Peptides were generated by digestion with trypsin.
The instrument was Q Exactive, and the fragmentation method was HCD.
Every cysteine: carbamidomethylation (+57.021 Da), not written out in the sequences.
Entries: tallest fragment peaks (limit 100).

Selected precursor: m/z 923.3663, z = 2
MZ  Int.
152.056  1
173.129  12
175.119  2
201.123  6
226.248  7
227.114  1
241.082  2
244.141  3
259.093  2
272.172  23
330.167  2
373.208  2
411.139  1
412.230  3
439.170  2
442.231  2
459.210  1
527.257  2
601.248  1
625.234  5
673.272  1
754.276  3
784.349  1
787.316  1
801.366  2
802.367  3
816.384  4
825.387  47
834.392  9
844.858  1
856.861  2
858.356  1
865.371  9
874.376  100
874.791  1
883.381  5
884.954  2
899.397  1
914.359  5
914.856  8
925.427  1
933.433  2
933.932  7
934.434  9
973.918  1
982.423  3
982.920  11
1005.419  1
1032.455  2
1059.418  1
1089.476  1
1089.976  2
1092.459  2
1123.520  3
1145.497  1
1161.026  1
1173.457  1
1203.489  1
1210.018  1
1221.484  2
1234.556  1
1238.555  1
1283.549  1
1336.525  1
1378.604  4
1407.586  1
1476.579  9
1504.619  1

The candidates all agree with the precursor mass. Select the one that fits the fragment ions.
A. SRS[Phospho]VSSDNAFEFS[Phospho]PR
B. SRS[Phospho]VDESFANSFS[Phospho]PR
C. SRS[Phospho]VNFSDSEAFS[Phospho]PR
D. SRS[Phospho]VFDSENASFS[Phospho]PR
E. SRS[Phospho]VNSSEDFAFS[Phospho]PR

The peptide is SRS[Phospho]VDESFANSFS[Phospho]PR (B).

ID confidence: secure, 98%
Peak annotations: [(175.119, "y(1)"), (227.114, "b(2)-NH3"), (244.141, "b(2)"), (272.172, "y(2)"), (411.139, "b(3)"), (412.230, "b(4)-H3PO4"), (439.170, "y(3)"), (527.257, "b(5)-H3PO4"), (625.234, "b(5)"), (673.272, "y(5)"), (754.276, "b(6)"), (787.316, "y(6)"), (858.356, "y(7)"), (874.376, "prec-H3PO4++"), (914.359, "prec-H2O++"), (914.856, "prec-NH3++"), (1005.419, "y(8)"), (1059.418, "b(9)"), (1092.459, "y(9)"), (1123.520, "y(10)-H3PO4"), (1173.457, "b(10)"), (1203.489, "y(10)-H2O"), (1221.484, "y(10)"), (1238.555, "y(11)-H3PO4"), (1336.525, "y(11)"), (1476.579, "b(13)-H3PO4"), (1504.619, "y(13)-H3PO4")]